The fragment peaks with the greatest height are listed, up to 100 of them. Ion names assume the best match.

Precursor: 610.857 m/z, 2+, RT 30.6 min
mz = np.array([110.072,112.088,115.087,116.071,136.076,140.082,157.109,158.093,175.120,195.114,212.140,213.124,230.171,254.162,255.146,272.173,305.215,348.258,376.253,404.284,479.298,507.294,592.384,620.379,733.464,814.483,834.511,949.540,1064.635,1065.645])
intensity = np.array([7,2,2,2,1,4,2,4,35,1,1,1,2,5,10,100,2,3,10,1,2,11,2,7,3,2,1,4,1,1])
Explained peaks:
112.088 → imm(R-NH3)
157.109 → y1-H2O+
158.093 → y1-NH3+
175.120 → y1+
254.162 → y2-H2O+
255.146 → y2-NH3+
272.173 → y2+
305.215 → intact tag
348.258 → a1+
376.253 → b1+
479.298 → a2+
507.294 → b2+
592.384 → a3+
620.379 → b3+
733.464 → b4+
834.511 → b5+
949.540 → b6+
Peptide candidates:
- (tmtpro)-AMLLTDPR - 0.99
Bond coverage: 7 of 7 | Species: Mus musculus | Neutral mass: 1219.699 Da | Stretches of unproven order: none

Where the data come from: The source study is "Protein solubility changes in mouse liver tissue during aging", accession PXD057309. The analysed material came from Mus musculus. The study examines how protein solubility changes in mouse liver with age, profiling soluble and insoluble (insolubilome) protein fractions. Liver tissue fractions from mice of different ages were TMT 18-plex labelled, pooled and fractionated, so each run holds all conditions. Experimental condition: run type: fraction series; material: liver; fraction: 48. Proteolytic enzyme: trypsin. Fragmentation was carried out by HCD, with Orbitrap Exploris 480 as the instrument.